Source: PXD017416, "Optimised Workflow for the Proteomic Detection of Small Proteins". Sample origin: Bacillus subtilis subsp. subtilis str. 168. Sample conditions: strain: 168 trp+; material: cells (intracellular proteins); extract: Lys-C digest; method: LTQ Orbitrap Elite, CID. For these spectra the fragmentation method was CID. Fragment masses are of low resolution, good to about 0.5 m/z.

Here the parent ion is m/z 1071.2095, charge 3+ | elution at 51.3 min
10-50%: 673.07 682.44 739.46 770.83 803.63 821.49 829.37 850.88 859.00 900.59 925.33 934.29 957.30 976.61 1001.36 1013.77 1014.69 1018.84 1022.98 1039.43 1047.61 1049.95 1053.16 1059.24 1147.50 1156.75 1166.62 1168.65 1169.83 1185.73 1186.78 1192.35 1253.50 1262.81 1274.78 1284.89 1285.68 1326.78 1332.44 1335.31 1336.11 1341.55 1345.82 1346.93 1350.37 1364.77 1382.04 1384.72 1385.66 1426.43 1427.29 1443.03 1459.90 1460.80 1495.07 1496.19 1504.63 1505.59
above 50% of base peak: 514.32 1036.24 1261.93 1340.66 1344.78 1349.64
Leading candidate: Q[Deamidated]VVPVHYNTFPVIEQDPEAFADSLPGGVGK
Match probability: 0.55
Next best: QVVPVHYN[Deamidated]TFPVIEQDPEAFADSLPGGVGK [0.20]; QVVPVHYNTFPVIEQDPEAFADSLPGGVGK isolated at M+1 [0.05]
Neutral mass: 3210.607 Da
Peak assignments (top candidate): 514.32 is y6 | 829.37 is y9 +DSL | 900.59 is y10 +A | 1344.78 is y14 | 673.07 is y14^2 | 1459.90 is y15 +D | 859.00 is y17^2 +EQ | 1013.77 is y20^2 +PVI | 1443.03 is y27^2 | 1156.75 is b20^2 | 1192.35 is b21^2 +A | 1349.64 is b24^2 +DSL | 1504.63 is b28^2 | 1326.78 is y14-18 | 1168.65 is b10-18 | 1364.77 is b12-18 | 1047.61 is y11 or b18^2 | 1345.82 is y14 13C